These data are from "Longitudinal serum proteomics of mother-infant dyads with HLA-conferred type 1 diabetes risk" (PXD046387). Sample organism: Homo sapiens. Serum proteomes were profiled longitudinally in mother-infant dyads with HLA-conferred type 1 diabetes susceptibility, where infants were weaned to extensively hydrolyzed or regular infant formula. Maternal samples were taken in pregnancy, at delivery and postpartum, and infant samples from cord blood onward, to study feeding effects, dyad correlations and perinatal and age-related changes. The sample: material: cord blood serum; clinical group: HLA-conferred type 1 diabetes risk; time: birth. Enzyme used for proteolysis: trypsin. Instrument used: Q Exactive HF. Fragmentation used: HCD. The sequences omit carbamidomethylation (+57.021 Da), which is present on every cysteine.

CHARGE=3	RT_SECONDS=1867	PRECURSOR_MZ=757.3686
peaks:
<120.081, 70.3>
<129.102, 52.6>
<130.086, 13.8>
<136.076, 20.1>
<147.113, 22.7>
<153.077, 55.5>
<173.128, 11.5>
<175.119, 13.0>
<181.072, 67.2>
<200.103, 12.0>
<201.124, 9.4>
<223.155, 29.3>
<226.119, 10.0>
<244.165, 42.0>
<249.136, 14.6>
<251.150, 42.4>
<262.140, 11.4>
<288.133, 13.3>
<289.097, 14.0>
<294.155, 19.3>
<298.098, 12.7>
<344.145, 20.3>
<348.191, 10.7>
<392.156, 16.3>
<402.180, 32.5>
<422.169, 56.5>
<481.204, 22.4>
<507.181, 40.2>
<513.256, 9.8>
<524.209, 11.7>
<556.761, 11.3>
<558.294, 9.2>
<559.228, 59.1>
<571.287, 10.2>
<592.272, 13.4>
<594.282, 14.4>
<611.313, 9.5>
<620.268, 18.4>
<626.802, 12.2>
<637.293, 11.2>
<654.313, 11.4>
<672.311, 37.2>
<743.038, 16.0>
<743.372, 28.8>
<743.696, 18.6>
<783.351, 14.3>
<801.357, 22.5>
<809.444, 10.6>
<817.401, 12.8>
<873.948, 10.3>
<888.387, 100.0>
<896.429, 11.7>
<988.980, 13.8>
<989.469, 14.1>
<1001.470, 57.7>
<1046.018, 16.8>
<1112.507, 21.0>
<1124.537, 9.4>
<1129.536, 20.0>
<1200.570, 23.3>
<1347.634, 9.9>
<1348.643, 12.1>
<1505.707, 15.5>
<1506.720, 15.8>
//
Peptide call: (+43.01)-HLDDLKGTFAQLSELHCDK (fairly confident, 85%)
Modifications: carbamylation on the N-terminus
Chemical formula: C97H152N28O33S
Calculated mass: 2269.0797 Da
Mass error: +1.9 ppm
Intensity explained: 70%
Bonds covered: 16 of 18
Precursor neutral mass: 2269.084 Da
Order not shown by the fragments: G7-T8
Marked peaks: 888.387 y7, 120.081 F immonium, 181.072 b1, 559.228 y4, 1001.470 y8, 422.169 y3, 153.077 a1, 129.102 y1-H2O, 251.150 LH internal, 672.311 y5, 223.155 LH-CO internal, 1200.570 y10, 147.113 y1, 801.357 y6, 1112.507 y9-NH3, 344.145 LDD internal, 1129.536 y9, 294.155 b2, 1506.720 y13 iso1, 1505.707 y13, 783.351 y6-H2O, 988.980 y17²⁺, 130.086 y1-NH3, 592.272 y10-NH3²⁺, 817.401 y14²⁺, 298.098 HC internal, 626.802 b11-NH3²⁺, 1348.643 y11 iso1, 200.103 AQ internal, 524.209 b4, 173.128 LS-CO internal, 262.140 y2, 556.761 y9-NH3²⁺, 637.293 b5, 873.948 y15²⁺, 571.287 b10²⁺, 1347.634 y11, 201.124 LS internal, 1124.537 b10-NH3